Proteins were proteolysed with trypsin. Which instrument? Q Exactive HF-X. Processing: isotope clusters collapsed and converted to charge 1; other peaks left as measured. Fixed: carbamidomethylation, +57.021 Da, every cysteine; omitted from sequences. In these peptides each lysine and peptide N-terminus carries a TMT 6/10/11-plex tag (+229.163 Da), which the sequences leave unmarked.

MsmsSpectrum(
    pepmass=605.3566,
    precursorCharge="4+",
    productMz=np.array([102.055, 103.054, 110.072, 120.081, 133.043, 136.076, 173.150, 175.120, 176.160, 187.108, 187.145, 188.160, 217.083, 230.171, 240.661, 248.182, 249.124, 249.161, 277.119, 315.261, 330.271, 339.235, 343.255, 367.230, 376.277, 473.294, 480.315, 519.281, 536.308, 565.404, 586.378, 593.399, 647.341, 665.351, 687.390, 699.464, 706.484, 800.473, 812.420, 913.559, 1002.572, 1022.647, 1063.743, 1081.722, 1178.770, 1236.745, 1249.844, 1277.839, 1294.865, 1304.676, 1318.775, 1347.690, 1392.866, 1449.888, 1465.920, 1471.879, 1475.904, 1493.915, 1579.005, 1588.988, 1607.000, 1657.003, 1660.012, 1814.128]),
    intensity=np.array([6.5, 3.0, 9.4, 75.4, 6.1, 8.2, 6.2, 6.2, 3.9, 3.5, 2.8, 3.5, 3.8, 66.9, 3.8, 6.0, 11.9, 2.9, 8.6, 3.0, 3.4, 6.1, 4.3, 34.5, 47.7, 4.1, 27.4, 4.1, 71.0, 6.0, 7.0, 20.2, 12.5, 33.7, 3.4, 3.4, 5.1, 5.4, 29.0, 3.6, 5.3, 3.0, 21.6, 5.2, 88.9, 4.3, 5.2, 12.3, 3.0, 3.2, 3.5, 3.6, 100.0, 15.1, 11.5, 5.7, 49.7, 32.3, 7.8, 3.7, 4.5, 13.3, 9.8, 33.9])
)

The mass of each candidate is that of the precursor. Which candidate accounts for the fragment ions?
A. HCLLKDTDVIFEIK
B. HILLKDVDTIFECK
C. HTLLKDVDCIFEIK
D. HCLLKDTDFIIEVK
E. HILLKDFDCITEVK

B, which is HILLKDVDTIFECK. Match counts for b and y ions: 2 for A, 15 for B, 2 for C, 2 for D and 8 for E.

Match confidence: 0.99
Peak annotations: E immonium (102.06); H immonium (110.07); F immonium (120.08); C(cam) immonium (133.04); DT internal (217.08); cleaved tag (230.17); b2++ (240.66); FE-CO internal (249.12); FE internal (277.12); a1 (339.24); b1 (367.23); y1 (376.28); KD internal (473.29); b2 (480.32); y2-NH3 (519.28); y2 (536.31); a3 (565.40); LKD internal (586.38); b3 (593.40); y3-H2O (647.34); y3 (665.35); KDVD internal (687.39); LLKD internal (699.46); b4 (706.48); y4 (812.42); b5 (1063.74); b6 (1178.77); a7 (1249.84); b7 (1277.84); b8 (1392.87); a9 (1465.92); b9-H2O (1475.90); b9 (1493.92); a10 (1579.01); b10-H2O (1588.99); b10 (1607.00)